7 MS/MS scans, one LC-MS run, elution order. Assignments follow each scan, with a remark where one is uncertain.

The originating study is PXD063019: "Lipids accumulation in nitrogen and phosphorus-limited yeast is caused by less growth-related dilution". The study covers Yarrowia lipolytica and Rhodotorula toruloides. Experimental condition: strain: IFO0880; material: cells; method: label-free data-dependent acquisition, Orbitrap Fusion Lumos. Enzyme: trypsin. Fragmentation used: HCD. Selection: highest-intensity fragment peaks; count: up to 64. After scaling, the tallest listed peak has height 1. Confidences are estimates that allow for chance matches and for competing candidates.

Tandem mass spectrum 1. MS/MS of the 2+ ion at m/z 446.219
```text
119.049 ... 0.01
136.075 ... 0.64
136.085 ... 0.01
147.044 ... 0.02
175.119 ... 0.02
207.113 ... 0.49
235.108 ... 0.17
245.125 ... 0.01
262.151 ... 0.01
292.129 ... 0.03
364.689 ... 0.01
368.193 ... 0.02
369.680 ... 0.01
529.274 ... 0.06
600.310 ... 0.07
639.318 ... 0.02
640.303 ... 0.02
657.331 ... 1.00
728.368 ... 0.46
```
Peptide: YAGAD(-18.01)GLSR - fairly confident
Calculated monoisotopic mass: 890.4246 Da
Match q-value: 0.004
Fragment assignments:
```text
119.049 ... 0.01 [unknown]
136.075 ... 0.64 [Y immonium]
136.085 ... 0.01 [unknown]
147.044 ... 0.02 [unknown]
175.119 ... 0.02 [y1]
207.113 ... 0.49 [a2]
235.108 ... 0.17 [b2]
245.125 ... 0.01 [y2-NH3]
262.151 ... 0.01 [y2]
292.129 ... 0.03 [b3]
364.689 ... 0.01 [y8^2]
368.193 ... 0.02 [unknown]
369.680 ... 0.01 [unknown]
529.274 ... 0.06 [y5]
600.310 ... 0.07 [y6]
639.318 ... 0.02 [y7-H2O]
640.303 ... 0.02 [y7-NH3]
657.331 ... 1.00 [y7]
728.368 ... 0.46 [y8]
```

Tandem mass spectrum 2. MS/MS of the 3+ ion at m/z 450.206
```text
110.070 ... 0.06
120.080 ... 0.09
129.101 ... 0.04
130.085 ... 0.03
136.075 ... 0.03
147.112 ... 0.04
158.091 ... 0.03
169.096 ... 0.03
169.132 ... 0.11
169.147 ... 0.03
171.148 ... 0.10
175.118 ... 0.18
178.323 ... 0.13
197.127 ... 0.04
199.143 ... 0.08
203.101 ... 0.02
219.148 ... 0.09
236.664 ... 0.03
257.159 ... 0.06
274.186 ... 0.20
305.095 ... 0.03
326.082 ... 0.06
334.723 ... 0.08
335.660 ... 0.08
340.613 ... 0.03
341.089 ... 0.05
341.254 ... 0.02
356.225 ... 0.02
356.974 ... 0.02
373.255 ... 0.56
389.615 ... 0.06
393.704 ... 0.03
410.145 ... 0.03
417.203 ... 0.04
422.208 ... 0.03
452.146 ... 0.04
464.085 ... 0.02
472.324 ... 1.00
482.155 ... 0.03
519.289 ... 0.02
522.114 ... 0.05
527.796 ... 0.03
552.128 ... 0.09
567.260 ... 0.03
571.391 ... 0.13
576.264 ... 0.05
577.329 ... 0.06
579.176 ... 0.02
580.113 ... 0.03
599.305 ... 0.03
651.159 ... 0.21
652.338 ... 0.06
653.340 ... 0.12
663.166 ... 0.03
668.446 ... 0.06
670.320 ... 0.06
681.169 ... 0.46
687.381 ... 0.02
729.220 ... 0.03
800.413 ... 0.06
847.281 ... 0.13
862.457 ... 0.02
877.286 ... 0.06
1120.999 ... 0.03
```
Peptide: APSQDEPVVVVR with an iron(III) ion in place of three protons (+52.911 Da) (unlocalised) - fairly confident
Fragment assignments:
```text
110.070 ... 0.06 [unknown]
120.080 ... 0.09 [unknown]
129.101 ... 0.04 [unknown]
130.085 ... 0.03 [unknown]
136.075 ... 0.03 [unknown]
147.112 ... 0.04 [unknown]
158.091 ... 0.03 [y1-NH3]
169.096 ... 0.03 [b2]
169.132 ... 0.11 [internal PV-CO]
169.147 ... 0.03 [unknown]
171.148 ... 0.10 [internal VV-CO]
175.118 ... 0.18 [y1]
178.323 ... 0.13 [unknown]
197.127 ... 0.04 [internal PV]
199.143 ... 0.08 [internal VV]
203.101 ... 0.02 [unknown]
219.148 ... 0.09 [unknown]
236.664 ... 0.03 [y4^2]
257.159 ... 0.06 [y2-NH3]
274.186 ... 0.20 [y2]
305.095 ... 0.03 [unknown]
326.082 ... 0.06 [unknown]
334.723 ... 0.08 [y6^2]
335.660 ... 0.08 [unknown]
340.613 ... 0.03 [unknown]
341.089 ... 0.05 [unknown]
341.254 ... 0.02 [unknown]
356.225 ... 0.02 [y3-NH3]
356.974 ... 0.02 [unknown]
373.255 ... 0.56 [y3]
389.615 ... 0.06 [unknown]
393.704 ... 0.03 [unknown]
410.145 ... 0.03 [unknown]
417.203 ... 0.04 [unknown]
422.208 ... 0.03 [unknown]
452.146 ... 0.04 [unknown]
464.085 ... 0.02 [unknown]
472.324 ... 1.00 [y4]
482.155 ... 0.03 [unknown]
519.289 ... 0.02 [unknown]
522.114 ... 0.05 [unknown]
527.796 ... 0.03 [unknown]
552.128 ... 0.09 [b5]
567.260 ... 0.03 [unknown]
571.391 ... 0.13 [y5]
576.264 ... 0.05 [unknown]
577.329 ... 0.06 [unknown]
579.176 ... 0.02 [unknown]
580.113 ... 0.03 [unknown]
599.305 ... 0.03 [unknown]
651.159 ... 0.21 [unknown]
652.338 ... 0.06 [unknown]
653.340 ... 0.12 [unknown]
663.166 ... 0.03 [b6-H2O]
668.446 ... 0.06 [y6]
670.320 ... 0.06 [unknown]
681.169 ... 0.46 [b6]
687.381 ... 0.02 [unknown]
729.220 ... 0.03 [unknown]
800.413 ... 0.06 [unknown]
847.281 ... 0.13 [unknown]
862.457 ... 0.02 [unknown]
877.286 ... 0.06 [b8]
1120.999 ... 0.03 [unknown]
```

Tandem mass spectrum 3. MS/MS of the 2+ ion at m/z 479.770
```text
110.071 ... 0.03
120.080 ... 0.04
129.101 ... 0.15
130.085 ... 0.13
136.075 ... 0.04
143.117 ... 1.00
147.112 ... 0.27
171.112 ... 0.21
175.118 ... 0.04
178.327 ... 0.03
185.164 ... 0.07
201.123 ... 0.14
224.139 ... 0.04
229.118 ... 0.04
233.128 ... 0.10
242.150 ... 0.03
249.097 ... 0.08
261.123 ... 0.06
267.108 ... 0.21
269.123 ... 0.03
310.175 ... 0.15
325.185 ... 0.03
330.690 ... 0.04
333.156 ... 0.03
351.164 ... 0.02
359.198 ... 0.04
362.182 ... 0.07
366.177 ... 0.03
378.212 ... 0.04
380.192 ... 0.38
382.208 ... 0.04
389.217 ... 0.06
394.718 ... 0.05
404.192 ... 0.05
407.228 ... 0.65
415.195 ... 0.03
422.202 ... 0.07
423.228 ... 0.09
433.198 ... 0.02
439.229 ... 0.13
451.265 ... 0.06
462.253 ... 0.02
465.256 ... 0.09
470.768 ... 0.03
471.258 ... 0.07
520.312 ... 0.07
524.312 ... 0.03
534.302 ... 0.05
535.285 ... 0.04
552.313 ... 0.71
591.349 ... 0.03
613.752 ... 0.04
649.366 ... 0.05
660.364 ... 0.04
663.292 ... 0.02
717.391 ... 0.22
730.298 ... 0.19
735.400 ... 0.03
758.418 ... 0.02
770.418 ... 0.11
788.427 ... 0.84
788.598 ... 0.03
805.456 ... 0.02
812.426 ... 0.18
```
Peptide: GIAGS(-18.01)ALPYK - fairly confident
Calculated monoisotopic mass: 957.5284 Da
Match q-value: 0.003
Fragment assignments:
```text
110.071 ... 0.03 [unknown]
120.080 ... 0.04 [unknown]
129.101 ... 0.15 [y1-H2O]
130.085 ... 0.13 [y1-NH3]
136.075 ... 0.04 [Y immonium]
143.117 ... 1.00 [a2]
147.112 ... 0.27 [y1]
171.112 ... 0.21 [b2]
175.118 ... 0.04 [unknown]
178.327 ... 0.03 [unknown]
185.164 ... 0.07 [unknown]
201.123 ... 0.14 [unknown]
224.139 ... 0.04 [b3-H2O]
229.118 ... 0.04 [unknown]
233.128 ... 0.10 [internal PY-CO]
242.150 ... 0.03 [b3]
249.097 ... 0.08 [unknown]
261.123 ... 0.06 [internal PY]
267.108 ... 0.21 [unknown]
269.123 ... 0.03 [internal AGS(-18.01)A]
310.175 ... 0.15 [y2]
325.185 ... 0.03 [unknown]
330.690 ... 0.04 [y6^2]
333.156 ... 0.03 [unknown]
351.164 ... 0.02 [unknown]
359.198 ... 0.04 [y7^2]
362.182 ... 0.07 [unknown]
366.177 ... 0.03 [unknown]
378.212 ... 0.04 [unknown]
380.192 ... 0.38 [unknown]
382.208 ... 0.04 [unknown]
389.217 ... 0.06 [y3-H2O]
394.718 ... 0.05 [y8^2]
404.192 ... 0.05 [unknown]
407.228 ... 0.65 [y3]
415.195 ... 0.03 [unknown]
422.202 ... 0.07 [unknown]
423.228 ... 0.09 [unknown]
433.198 ... 0.02 [unknown]
439.229 ... 0.13 [b6]
451.265 ... 0.06 [y9^2]
462.253 ... 0.02 [unknown]
465.256 ... 0.09 [unknown]
470.768 ... 0.03 [p-H2O^2]
471.258 ... 0.07 [p-NH3^2]
520.312 ... 0.07 [y4]
524.312 ... 0.03 [unknown]
534.302 ... 0.05 [b7-H2O]
535.285 ... 0.04 [unknown]
552.313 ... 0.71 [b7]
591.349 ... 0.03 [y5]
613.752 ... 0.04 [unknown]
649.366 ... 0.05 [b8]
660.364 ... 0.04 [y6]
663.292 ... 0.02 [unknown]
717.391 ... 0.22 [y7]
730.298 ... 0.19 [unknown]
735.400 ... 0.03 [unknown]
758.418 ... 0.02 [unknown]
770.418 ... 0.11 [y8-H2O]
788.427 ... 0.84 [y8]
788.598 ... 0.03 [unknown]
805.456 ... 0.02 [unknown]
812.426 ... 0.18 [b9]
```

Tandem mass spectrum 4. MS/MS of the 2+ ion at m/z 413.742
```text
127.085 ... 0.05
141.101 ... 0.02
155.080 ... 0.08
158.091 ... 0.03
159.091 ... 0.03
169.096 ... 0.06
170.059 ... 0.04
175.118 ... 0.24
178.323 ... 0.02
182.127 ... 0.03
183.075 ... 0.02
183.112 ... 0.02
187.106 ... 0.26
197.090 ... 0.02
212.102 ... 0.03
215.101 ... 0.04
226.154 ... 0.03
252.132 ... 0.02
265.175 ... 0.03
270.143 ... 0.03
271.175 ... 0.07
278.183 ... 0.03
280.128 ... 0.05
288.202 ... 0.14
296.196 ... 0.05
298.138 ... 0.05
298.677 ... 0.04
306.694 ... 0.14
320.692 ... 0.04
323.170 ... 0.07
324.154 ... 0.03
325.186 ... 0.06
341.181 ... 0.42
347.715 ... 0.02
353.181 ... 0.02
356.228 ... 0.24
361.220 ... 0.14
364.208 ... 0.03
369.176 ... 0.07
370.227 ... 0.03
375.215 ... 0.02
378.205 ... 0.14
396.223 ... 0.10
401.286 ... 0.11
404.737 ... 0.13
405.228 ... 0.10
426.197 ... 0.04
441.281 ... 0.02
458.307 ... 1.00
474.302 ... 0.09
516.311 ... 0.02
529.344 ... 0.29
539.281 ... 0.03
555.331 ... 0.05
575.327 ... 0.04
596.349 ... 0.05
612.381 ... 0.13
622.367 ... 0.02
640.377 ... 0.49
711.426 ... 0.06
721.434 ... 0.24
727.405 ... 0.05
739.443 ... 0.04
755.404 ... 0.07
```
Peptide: DVT(-18.01)AGILR - fairly confident
Calculated monoisotopic mass: 825.4709 Da
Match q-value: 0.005
Fragment assignments:
```text
127.085 ... 0.05 [internal T(-18.01)A-CO]
141.101 ... 0.02 [unknown]
155.080 ... 0.08 [internal T(-18.01)A]
158.091 ... 0.03 [y1-NH3]
159.091 ... 0.03 [unknown]
169.096 ... 0.06 [unknown]
170.059 ... 0.04 [unknown]
175.118 ... 0.24 [y1]
178.323 ... 0.02 [unknown]
182.127 ... 0.03 [unknown]
183.075 ... 0.02 [unknown]
183.112 ... 0.02 [internal VT(-18.01)]
187.106 ... 0.26 [a2]
197.090 ... 0.02 [b2-H2O]
212.102 ... 0.03 [internal T(-18.01)AG]
215.101 ... 0.04 [b2]
226.154 ... 0.03 [unknown]
252.132 ... 0.02 [unknown]
265.175 ... 0.03 [y5^2]
270.143 ... 0.03 [a3]
271.175 ... 0.07 [y2-NH3]
278.183 ... 0.03 [unknown]
280.128 ... 0.05 [b3-H2O]
288.202 ... 0.14 [y2]
296.196 ... 0.05 [unknown]
298.138 ... 0.05 [b3]
298.677 ... 0.04 [unknown]
306.694 ... 0.14 [y6^2]
320.692 ... 0.04 [unknown]
323.170 ... 0.07 [unknown]
324.154 ... 0.03 [unknown]
325.186 ... 0.06 [internal T(-18.01)AGI]
341.181 ... 0.42 [a4]
347.715 ... 0.02 [y7-NH3^2]
353.181 ... 0.02 [unknown]
356.228 ... 0.24 [y7^2]
361.220 ... 0.14 [unknown]
364.208 ... 0.03 [unknown]
369.176 ... 0.07 [b4]
370.227 ... 0.03 [unknown]
375.215 ... 0.02 [unknown]
378.205 ... 0.14 [unknown]
396.223 ... 0.10 [unknown]
401.286 ... 0.11 [y3]
404.737 ... 0.13 [p-H2O^2]
405.228 ... 0.10 [p-NH3^2]
426.197 ... 0.04 [b5]
441.281 ... 0.02 [y4-NH3]
458.307 ... 1.00 [y4]
474.302 ... 0.09 [unknown]
516.311 ... 0.02 [unknown]
529.344 ... 0.29 [y5]
539.281 ... 0.03 [b6]
555.331 ... 0.05 [unknown]
575.327 ... 0.04 [unknown]
596.349 ... 0.05 [unknown]
612.381 ... 0.13 [y6]
622.367 ... 0.02 [unknown]
640.377 ... 0.49 [unknown]
711.426 ... 0.06 [unknown]
721.434 ... 0.24 [unknown]
727.405 ... 0.05 [unknown]
739.443 ... 0.04 [unknown]
755.404 ... 0.07 [unknown]
```

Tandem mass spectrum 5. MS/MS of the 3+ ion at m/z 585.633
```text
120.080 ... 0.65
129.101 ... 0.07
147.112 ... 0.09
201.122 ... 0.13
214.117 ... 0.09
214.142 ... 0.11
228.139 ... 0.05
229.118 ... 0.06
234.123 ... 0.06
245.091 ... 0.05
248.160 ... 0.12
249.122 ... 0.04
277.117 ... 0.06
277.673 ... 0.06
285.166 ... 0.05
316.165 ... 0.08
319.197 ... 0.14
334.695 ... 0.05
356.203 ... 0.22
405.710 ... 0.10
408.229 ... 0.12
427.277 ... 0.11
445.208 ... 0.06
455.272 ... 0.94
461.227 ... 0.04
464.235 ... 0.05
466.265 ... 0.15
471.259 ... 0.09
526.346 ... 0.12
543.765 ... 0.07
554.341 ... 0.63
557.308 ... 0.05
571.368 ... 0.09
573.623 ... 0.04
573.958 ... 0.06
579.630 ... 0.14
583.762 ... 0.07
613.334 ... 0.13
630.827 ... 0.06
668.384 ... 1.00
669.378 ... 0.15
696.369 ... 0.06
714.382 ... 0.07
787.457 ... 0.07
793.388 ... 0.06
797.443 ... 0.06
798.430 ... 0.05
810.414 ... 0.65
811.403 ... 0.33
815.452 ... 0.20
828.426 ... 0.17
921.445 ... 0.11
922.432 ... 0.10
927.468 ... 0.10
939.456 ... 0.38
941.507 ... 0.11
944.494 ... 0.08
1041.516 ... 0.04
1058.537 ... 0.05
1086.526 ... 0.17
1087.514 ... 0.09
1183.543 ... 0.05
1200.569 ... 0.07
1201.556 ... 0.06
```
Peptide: RQAVVNFEN(-17.03)TFFATK - leaning
Fragment assignments:
```text
120.080 ... 0.65 [F immonium]
129.101 ... 0.07 [y1-H2O]
147.112 ... 0.09 [y1]
201.122 ... 0.13 [unknown]
214.117 ... 0.09 [internal VN]
214.142 ... 0.11 [unknown]
228.139 ... 0.05 [b4^2]
229.118 ... 0.06 [unknown]
234.123 ... 0.06 [unknown]
245.091 ... 0.05 [unknown]
248.160 ... 0.12 [y2]
249.122 ... 0.04 [internal TF]
277.117 ... 0.06 [internal FE]
277.673 ... 0.06 [b5^2]
285.166 ... 0.05 [b2]
316.165 ... 0.08 [unknown]
319.197 ... 0.14 [y3]
334.695 ... 0.05 [b6^2]
356.203 ... 0.22 [b3]
405.710 ... 0.10 [unknown]
408.229 ... 0.12 [b7^2]
427.277 ... 0.11 [a4]
445.208 ... 0.06 [unknown]
455.272 ... 0.94 [b4]
461.227 ... 0.04 [unknown]
464.235 ... 0.05 [b8-NH3^2]
466.265 ... 0.15 [y4]
471.259 ... 0.09 [unknown]
526.346 ... 0.12 [a5]
543.765 ... 0.07 [unknown]
554.341 ... 0.63 [b5]
557.308 ... 0.05 [unknown]
571.368 ... 0.09 [unknown]
573.623 ... 0.04 [unknown]
573.958 ... 0.06 [unknown]
579.630 ... 0.14 [p-H2O^3]
583.762 ... 0.07 [unknown]
613.334 ... 0.13 [y5]
630.827 ... 0.06 [unknown]
668.384 ... 1.00 [b6]
669.378 ... 0.15 [unknown]
696.369 ... 0.06 [y6-H2O]
714.382 ... 0.07 [y6]
787.457 ... 0.07 [a7]
793.388 ... 0.06 [y7-H2O]
797.443 ... 0.06 [b7-H2O]
798.430 ... 0.05 [b7-NH3]
810.414 ... 0.65 [unknown]
811.403 ... 0.33 [y7]
815.452 ... 0.20 [b7]
828.426 ... 0.17 [unknown]
921.445 ... 0.11 [unknown]
922.432 ... 0.10 [y8-H2O]
927.468 ... 0.10 [b8-NH3]
939.456 ... 0.38 [unknown]
941.507 ... 0.11 [unknown]
944.494 ... 0.08 [b8]
1041.516 ... 0.04 [b9]
1058.537 ... 0.05 [unknown]
1086.526 ... 0.17 [unknown]
1087.514 ... 0.09 [y9]
1183.543 ... 0.05 [y10-H2O]
1200.569 ... 0.07 [unknown]
1201.556 ... 0.06 [y10]
```

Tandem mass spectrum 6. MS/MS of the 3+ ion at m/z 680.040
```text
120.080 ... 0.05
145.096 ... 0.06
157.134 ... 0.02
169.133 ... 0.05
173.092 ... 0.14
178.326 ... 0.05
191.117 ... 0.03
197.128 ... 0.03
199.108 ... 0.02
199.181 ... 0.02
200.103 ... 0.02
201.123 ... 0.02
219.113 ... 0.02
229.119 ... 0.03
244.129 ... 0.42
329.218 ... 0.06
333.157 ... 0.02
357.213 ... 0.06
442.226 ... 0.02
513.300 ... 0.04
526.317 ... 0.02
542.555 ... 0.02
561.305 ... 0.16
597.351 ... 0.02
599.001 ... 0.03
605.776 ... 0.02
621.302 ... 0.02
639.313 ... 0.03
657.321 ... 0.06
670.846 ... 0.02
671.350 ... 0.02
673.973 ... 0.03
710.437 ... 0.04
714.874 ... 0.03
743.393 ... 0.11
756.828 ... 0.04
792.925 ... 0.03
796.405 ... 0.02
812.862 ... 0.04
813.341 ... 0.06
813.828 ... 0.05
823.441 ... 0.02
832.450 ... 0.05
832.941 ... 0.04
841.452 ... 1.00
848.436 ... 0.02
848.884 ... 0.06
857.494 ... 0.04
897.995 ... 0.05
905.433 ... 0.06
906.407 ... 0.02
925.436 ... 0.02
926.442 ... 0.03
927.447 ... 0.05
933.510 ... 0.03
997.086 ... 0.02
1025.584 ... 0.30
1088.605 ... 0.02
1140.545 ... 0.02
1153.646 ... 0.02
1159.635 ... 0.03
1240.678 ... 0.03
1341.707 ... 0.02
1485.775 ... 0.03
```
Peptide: TAALPVGSTSQPAFLATHLR - confident
Calculated monoisotopic mass: 2037.1007 Da
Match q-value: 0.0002
Fragment assignments:
```text
120.080 ... 0.05 [F immonium]
145.096 ... 0.06 [a2]
157.134 ... 0.02 [unknown]
169.133 ... 0.05 [internal PV-CO]
173.092 ... 0.14 [b2]
178.326 ... 0.05 [unknown]
191.117 ... 0.03 [internal AF-CO]
197.128 ... 0.03 [internal PV]
199.108 ... 0.02 [unknown]
199.181 ... 0.02 [unknown]
200.103 ... 0.02 [unknown]
201.123 ... 0.02 [unknown]
219.113 ... 0.02 [internal AF]
229.119 ... 0.03 [unknown]
244.129 ... 0.42 [b3]
329.218 ... 0.06 [a4]
333.157 ... 0.02 [unknown]
357.213 ... 0.06 [b4]
442.226 ... 0.02 [internal PVGST]
513.300 ... 0.04 [y9^2]
526.317 ... 0.02 [y4]
542.555 ... 0.02 [unknown]
561.305 ... 0.16 [unknown]
597.351 ... 0.02 [y5]
599.001 ... 0.03 [y17^3]
605.776 ... 0.02 [unknown]
621.302 ... 0.02 [unknown]
639.313 ... 0.03 [unknown]
657.321 ... 0.06 [unknown]
670.846 ... 0.02 [unknown]
671.350 ... 0.02 [unknown]
673.973 ... 0.03 [unknown]
710.437 ... 0.04 [y6]
714.874 ... 0.03 [y13^2]
743.393 ... 0.11 [y14^2]
756.828 ... 0.04 [unknown]
792.925 ... 0.03 [y15^2]
796.405 ... 0.02 [unknown]
812.862 ... 0.04 [unknown]
813.341 ... 0.06 [unknown]
813.828 ... 0.05 [unknown]
823.441 ... 0.02 [unknown]
832.450 ... 0.05 [y16-H2O^2]
832.941 ... 0.04 [y16-NH3^2]
841.452 ... 1.00 [y16^2]
848.436 ... 0.02 [unknown]
848.884 ... 0.06 [unknown]
857.494 ... 0.04 [y7]
897.995 ... 0.05 [y17^2]
905.433 ... 0.06 [unknown]
906.407 ... 0.02 [unknown]
925.436 ... 0.02 [unknown]
926.442 ... 0.03 [unknown]
927.447 ... 0.05 [unknown]
933.510 ... 0.03 [y18^2]
997.086 ... 0.02 [unknown]
1025.584 ... 0.30 [y9]
1088.605 ... 0.02 [unknown]
1140.545 ... 0.02 [unknown]
1153.646 ... 0.02 [y10]
1159.635 ... 0.03 [unknown]
1240.678 ... 0.03 [y11]
1341.707 ... 0.02 [y12]
1485.775 ... 0.03 [y14]
```

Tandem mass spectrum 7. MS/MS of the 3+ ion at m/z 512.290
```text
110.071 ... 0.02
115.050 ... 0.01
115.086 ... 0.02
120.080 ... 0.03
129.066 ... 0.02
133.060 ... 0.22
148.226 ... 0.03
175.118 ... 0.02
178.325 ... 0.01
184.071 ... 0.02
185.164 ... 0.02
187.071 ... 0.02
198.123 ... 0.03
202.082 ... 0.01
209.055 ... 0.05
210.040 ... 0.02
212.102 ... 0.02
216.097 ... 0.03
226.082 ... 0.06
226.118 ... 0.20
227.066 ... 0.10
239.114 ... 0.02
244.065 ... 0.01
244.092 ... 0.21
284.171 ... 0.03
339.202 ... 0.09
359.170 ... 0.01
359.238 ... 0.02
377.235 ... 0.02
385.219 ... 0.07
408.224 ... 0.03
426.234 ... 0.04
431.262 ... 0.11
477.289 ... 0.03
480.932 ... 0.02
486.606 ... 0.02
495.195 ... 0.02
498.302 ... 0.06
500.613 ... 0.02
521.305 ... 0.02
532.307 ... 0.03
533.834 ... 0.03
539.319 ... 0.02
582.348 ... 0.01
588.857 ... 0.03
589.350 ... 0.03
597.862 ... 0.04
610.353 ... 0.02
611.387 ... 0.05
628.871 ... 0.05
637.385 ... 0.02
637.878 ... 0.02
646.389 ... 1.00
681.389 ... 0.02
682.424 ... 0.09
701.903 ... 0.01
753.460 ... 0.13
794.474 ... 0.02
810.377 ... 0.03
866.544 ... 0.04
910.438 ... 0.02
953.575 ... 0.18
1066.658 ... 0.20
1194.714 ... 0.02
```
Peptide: DQPQISLAALITHK - confident
Calculated monoisotopic mass: 1533.8515 Da
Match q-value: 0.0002
Fragment assignments:
```text
110.071 ... 0.02 [H immonium]
115.050 ... 0.01 [unknown]
115.086 ... 0.02 [unknown]
120.080 ... 0.03 [unknown]
129.066 ... 0.02 [unknown]
133.060 ... 0.22 [unknown]
148.226 ... 0.03 [unknown]
175.118 ... 0.02 [unknown]
178.325 ... 0.01 [unknown]
184.071 ... 0.02 [unknown]
185.164 ... 0.02 [unknown]
187.071 ... 0.02 [unknown]
198.123 ... 0.03 [internal QP-CO]
202.082 ... 0.01 [unknown]
209.055 ... 0.05 [unknown]
210.040 ... 0.02 [unknown]
212.102 ... 0.02 [unknown]
216.097 ... 0.03 [a2]
226.082 ... 0.06 [b2-H2O]
226.118 ... 0.20 [internal QP]
227.066 ... 0.10 [b2-NH3]
239.114 ... 0.02 [internal TH]
244.065 ... 0.01 [unknown]
244.092 ... 0.21 [b2]
284.171 ... 0.03 [y2]
339.202 ... 0.09 [internal PQI]
359.170 ... 0.01 [unknown]
359.238 ... 0.02 [unknown]
377.235 ... 0.02 [y7^2]
385.219 ... 0.07 [y3]
408.224 ... 0.03 [unknown]
426.234 ... 0.04 [internal PQIS]
431.262 ... 0.11 [y12^3]
477.289 ... 0.03 [y9^2]
480.932 ... 0.02 [unknown]
486.606 ... 0.02 [unknown]
495.195 ... 0.02 [unknown]
498.302 ... 0.06 [y4]
500.613 ... 0.02 [unknown]
521.305 ... 0.02 [unknown]
532.307 ... 0.03 [unknown]
533.834 ... 0.03 [y10^2]
539.319 ... 0.02 [internal PQISL]
582.348 ... 0.01 [unknown]
588.857 ... 0.03 [y11-H2O^2]
589.350 ... 0.03 [y11-NH3^2]
597.862 ... 0.04 [y11^2]
610.353 ... 0.02 [internal PQISLA]
611.387 ... 0.05 [y5]
628.871 ... 0.05 [unknown]
637.385 ... 0.02 [y12-H2O^2]
637.878 ... 0.02 [y12-NH3^2]
646.389 ... 1.00 [y12^2]
681.389 ... 0.02 [unknown]
682.424 ... 0.09 [y6]
701.903 ... 0.01 [y13-NH3^2]
753.460 ... 0.13 [y7]
794.474 ... 0.02 [unknown]
810.377 ... 0.03 [unknown]
866.544 ... 0.04 [y8]
910.438 ... 0.02 [unknown]
953.575 ... 0.18 [y9]
1066.658 ... 0.20 [y10]
1194.714 ... 0.02 [y11]
```